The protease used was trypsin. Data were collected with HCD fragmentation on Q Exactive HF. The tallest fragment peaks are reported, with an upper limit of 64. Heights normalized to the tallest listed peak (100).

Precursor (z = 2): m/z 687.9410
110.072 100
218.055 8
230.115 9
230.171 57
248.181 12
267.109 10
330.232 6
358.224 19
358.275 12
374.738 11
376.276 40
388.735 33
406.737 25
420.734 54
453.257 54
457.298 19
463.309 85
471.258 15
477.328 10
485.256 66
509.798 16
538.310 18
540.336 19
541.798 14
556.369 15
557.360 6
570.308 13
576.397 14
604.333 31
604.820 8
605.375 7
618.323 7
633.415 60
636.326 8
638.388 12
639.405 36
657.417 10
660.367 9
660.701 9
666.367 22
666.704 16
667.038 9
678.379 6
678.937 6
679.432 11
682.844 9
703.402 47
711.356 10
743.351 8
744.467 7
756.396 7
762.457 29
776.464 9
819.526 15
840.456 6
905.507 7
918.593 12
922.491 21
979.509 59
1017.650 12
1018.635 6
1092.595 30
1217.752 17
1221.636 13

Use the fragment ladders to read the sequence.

Since the precursor at m/z 687.9410 has charge 2+, its neutral mass is 1373.867 Da.

y ladder, starting at 19.018 for water plus a proton, read from the C-terminus:
y1 376.276: +357.258 = K(+229.16)
y2 477.328: +101.052 = T
y3 605.375: +128.047 = Q
y5 819.526: +214.151 = tentatively L/I + T, order unknown
y6 918.593: +99.067 = V
y7 1017.650: +99.057 = V
The last y ion falls 357.22 short of MH+, which corresponds to Q with the terminal +229.16

b series | from N-terminus | start H+ (1.007):
b1 358.224: +357.217 = Q with the terminal +229.16
b2 457.298: +99.074 = V
b3 556.369: +99.071 = V
b4 657.417: +101.048 = T

From b 657.417, y 605.375 and the neutral mass: 113.09 = L/I

The matching sequence is (+229.16)-QVVTLQTK(+229.16), which has a calculated mass of 1373.865 Da. The ladders do not distinguish L from I.

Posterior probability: 0.99
Fragment annotation: 230.171 (intact tag), 330.232 (a1), 358.224 (b1), 376.276 (y1), 457.298 (b2), 477.328 (y2), 556.369 (b3), 605.375 (y3), 639.405 (b4-H2O), 657.417 (b4), 678.937 (prec-H2O(2+)), 679.432 (prec-NH3(2+)), 819.526 (y5), 918.593 (y6), 1017.650 (y7)